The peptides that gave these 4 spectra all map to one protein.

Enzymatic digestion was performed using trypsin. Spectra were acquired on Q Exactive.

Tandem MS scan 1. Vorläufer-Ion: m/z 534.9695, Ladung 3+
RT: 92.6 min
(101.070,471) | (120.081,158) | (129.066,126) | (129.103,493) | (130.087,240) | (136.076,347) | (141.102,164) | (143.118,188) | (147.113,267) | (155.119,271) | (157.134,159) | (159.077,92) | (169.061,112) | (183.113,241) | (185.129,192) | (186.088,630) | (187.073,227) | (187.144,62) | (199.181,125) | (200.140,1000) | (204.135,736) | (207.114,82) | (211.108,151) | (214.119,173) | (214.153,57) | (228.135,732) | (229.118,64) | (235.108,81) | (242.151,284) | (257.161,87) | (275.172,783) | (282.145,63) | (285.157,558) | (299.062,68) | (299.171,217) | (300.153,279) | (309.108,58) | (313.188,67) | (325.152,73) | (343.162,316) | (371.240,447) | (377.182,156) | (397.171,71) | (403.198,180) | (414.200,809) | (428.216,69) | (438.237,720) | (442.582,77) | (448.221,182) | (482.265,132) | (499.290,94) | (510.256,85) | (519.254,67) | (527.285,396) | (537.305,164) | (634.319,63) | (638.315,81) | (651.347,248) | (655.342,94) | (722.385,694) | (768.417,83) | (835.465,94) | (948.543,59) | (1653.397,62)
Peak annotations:
m/z 147.113: y_1+
m/z 204.135: y_2+
m/z 275.172: y_3+
m/z 438.237: y_4+
m/z 537.305: y_5+
m/z 651.347: y_6+
m/z 722.385: y_7+
m/z 835.465: y_8+
m/z 228.135: b_2+
m/z 343.162: b_3+
m/z 414.200: b_4+
m/z 527.285: b_5+
m/z 655.342: b_6+
m/z 129.103: y_1-H2O+
m/z 130.087: y_1-NH3+
m/z 257.161: y_3-H2O+
m/z 634.319: y_6-NH3+
m/z 211.108: b_2-NH3+
m/z 325.152: b_3-H2O+
m/z 397.171: b_4-NH3+
m/z 510.256: b_5-NH3+
m/z 638.315: b_6-NH3+
m/z 200.140: a_2+
m/z 499.290: a_5+
m/z 129.066: int. AG
m/z 157.134: int. AL-CO
m/z 159.077: int. DA-CO
m/z 185.129: int. AL
m/z 186.088: int. AN
m/z 187.073: int. DA
m/z 207.114: int. YA-CO
m/z 214.119: int. NV
m/z 229.118: int. LD
m/z 235.108: int. YA
m/z 242.151: int. LQ
m/z 285.157: int. ANV
m/z 299.171: int. IAN
m/z 313.188: int. ALQ
m/z 377.182: int. NVY
m/z 428.216: int. DALQ
m/z 448.221: int. ANVY
m/z 101.070: immonium Q
m/z 136.076: immonium Y
Likeliest peptide: NLDALQLIANVYAGK - confident

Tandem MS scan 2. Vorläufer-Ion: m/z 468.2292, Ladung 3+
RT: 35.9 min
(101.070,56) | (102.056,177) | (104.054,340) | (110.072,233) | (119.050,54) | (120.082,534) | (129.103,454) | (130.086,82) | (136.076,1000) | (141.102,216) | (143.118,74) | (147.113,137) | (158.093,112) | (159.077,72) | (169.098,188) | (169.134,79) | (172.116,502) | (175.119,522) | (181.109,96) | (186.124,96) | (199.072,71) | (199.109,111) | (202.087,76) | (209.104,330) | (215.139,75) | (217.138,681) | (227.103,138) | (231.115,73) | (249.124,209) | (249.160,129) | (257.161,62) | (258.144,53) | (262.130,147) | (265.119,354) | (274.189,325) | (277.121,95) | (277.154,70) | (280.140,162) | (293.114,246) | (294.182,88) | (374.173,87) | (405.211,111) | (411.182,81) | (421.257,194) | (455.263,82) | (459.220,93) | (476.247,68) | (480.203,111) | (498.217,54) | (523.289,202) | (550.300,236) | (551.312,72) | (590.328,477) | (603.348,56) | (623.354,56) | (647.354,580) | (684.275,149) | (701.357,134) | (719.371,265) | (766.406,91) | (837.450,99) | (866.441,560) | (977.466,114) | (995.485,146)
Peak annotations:
m/z 175.119: y_1+
m/z 405.211: y_3+
m/z 590.328: y_5+
m/z 719.371: y_6+
m/z 866.441: y_7+
m/z 995.485: y_8+
m/z 158.093: y_1-NH3+
m/z 701.357: y_6-H2O+
m/z 977.466: y_8-H2O+
m/z 217.138: a_2+
m/z 102.056: immonium E
m/z 104.054: immonium M
m/z 120.082: immonium F
m/z 136.076: immonium Y
Likeliest peptide: MIYEFEGKTER - confident
Probable second peptide in the scan: HAAMSADAPEFVR/3 at m/z 467.89, with b_2+ 209.104, y_2+ 274.189, b_3+ 280.140, b_4+ 411.182, y_3+ 421.257, b_5+ 498.217, y_4+ 550.300, y_5+ 647.354, b_7+ 684.275

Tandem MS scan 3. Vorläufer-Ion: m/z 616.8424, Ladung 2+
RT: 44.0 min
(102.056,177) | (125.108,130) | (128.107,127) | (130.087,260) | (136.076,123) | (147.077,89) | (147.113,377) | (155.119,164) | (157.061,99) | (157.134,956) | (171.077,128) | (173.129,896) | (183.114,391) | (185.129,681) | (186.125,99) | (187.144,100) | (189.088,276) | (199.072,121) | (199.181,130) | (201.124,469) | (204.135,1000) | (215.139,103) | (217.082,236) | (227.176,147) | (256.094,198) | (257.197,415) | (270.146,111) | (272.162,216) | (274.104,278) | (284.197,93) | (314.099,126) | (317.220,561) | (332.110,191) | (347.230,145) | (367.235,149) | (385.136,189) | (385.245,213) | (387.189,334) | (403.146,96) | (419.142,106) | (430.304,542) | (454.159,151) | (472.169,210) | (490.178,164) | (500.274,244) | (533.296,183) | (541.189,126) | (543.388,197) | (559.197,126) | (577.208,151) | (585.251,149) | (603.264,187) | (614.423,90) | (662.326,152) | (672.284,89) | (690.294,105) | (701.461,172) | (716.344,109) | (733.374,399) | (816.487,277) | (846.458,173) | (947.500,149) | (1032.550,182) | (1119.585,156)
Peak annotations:
m/z 147.113: y_1+
m/z 204.135: y_2+
m/z 317.220: y_3+
m/z 430.304: y_4+
m/z 543.388: y_5+
m/z 614.423: y_6+
m/z 701.461: y_7+
m/z 816.487: y_8+
m/z 1032.550: y_10+
m/z 1119.585: y_11+
m/z 201.124: b_2+
m/z 690.294: b_7+
m/z 130.087: y_1-NH3+
m/z 186.125: y_2-H2O+
m/z 183.114: b_2-H2O+
m/z 270.146: b_3-H2O+
m/z 672.284: b_7-H2O+
m/z 173.129: a_2+
m/z 256.094: int. DSA-H2O
m/z 272.162: int. SAI
m/z 274.104: int. DSA
m/z 314.099: int. SED-H2O
m/z 332.110: int. SED
m/z 387.189: int. DSAI
m/z 403.146: int. EDSA
m/z 419.142: int. SSED
m/z 102.056: immonium E
Likeliest peptide: LSSEDSAILIGK - confident
Probable second peptide in the scan: AIVTLAEGESIK/2 at m/z 615.85, with b_2+ 185.129, b_3+ 284.197, y_3+ 347.230, b_4+ 385.245, y_5+ 533.296, y_7+ 733.374, y_8+ 846.458, y_9+ 947.500

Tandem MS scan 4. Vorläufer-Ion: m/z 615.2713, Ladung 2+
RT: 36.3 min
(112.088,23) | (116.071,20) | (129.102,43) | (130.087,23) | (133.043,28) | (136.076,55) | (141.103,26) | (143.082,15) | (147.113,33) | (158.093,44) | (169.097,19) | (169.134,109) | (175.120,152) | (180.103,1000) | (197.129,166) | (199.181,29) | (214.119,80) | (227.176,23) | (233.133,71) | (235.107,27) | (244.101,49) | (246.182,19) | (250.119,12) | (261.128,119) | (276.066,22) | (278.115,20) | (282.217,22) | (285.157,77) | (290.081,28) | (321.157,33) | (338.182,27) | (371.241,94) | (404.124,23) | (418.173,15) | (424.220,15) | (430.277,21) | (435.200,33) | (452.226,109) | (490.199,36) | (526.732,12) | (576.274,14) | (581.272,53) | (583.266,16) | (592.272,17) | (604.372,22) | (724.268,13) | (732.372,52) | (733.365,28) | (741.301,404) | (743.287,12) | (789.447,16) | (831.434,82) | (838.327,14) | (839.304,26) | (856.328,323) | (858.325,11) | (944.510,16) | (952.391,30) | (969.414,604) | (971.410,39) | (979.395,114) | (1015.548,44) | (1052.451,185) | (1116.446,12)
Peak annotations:
m/z 175.120: y_1+
m/z 338.182: y_2+
m/z 452.226: y_3+
m/z 581.272: y_4+
m/z 741.301: y_5+
m/z 856.328: y_6+
m/z 969.414: y_7+
m/z 1116.446: y_8+
m/z 261.128: b_2+
m/z 158.093: y_1-NH3+
m/z 321.157: y_2-NH3+
m/z 435.200: y_3-NH3+
m/z 724.268: y_5-NH3+
m/z 839.304: y_6-NH3+
m/z 952.391: y_7-NH3+
m/z 1052.451: y_8-CH4SO+
m/z 197.129: b_2-CH4SO+
m/z 233.133: a_2+
m/z 250.119: int. NY-CO
m/z 276.066: int. DC(cam)
m/z 278.115: int. NY
m/z 290.081: int. C(cam)E
m/z 404.124: int. C(cam)EN
m/z 112.088: immonium R-NH3
m/z 133.043: immonium C(cam)
m/z 136.076: immonium Y
Likeliest peptide: IM(ox)LDC(cam)ENYR - confident

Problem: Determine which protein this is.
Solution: RNA-binding protein KhpB (khpB, A0AA87TFL8, Treponema medium).

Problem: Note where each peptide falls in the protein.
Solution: MIYEFEGKTER (1-11), LSSEDSAILIGK (114-125), NLDALQLIANVYAGK (129-143), IMLDCENYR (150-158).

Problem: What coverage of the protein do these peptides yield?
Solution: A total of 47 of 226 residues (21%).